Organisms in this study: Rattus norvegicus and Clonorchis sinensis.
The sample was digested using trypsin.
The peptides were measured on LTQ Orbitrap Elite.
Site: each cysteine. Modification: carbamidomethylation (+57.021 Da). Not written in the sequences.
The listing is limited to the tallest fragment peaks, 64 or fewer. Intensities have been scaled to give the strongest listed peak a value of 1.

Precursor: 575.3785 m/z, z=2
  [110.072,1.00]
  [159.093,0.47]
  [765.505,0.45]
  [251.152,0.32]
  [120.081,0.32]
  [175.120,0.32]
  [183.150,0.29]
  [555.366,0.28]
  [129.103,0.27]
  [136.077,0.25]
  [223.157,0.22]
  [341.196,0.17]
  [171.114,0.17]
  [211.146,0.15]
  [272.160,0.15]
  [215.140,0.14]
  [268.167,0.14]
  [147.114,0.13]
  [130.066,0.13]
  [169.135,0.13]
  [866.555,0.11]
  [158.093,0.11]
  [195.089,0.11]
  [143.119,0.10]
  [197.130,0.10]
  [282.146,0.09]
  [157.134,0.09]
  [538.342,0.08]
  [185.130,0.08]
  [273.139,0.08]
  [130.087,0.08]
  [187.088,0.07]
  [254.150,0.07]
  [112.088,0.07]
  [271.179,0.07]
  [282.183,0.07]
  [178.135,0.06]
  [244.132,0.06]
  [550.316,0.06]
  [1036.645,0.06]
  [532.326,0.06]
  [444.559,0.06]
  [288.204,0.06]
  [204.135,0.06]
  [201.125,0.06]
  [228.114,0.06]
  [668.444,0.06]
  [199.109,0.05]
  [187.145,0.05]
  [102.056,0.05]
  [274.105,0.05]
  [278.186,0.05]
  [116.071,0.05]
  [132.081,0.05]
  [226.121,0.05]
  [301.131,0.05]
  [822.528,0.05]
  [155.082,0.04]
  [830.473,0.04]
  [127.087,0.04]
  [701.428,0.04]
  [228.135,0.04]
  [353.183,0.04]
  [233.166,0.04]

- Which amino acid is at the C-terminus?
  Arginine [R].

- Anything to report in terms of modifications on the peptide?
  None.

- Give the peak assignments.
  y(1) 175.120
y(2) 288.204
y(5) 555.366
y(5) 2+ 278.186
y(6) 668.444
y(7) 765.505
y(8) 866.555
y(10) 1036.645
b(2) 171.114
y(1)-NH3 158.093
y(2)-NH3 271.179
y(5)-NH3 538.342
a(2) 143.119
int(GIT-H2O) 254.150
int(PVA) 268.167
int(GIT) 272.160
R-NH3 immonium 112.088

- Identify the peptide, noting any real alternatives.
  #1 IGITPIPVALR - 99%

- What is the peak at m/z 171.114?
  Peak at m/z 171.114, assigned b(2): the first 2 residues (IG), charge 1+.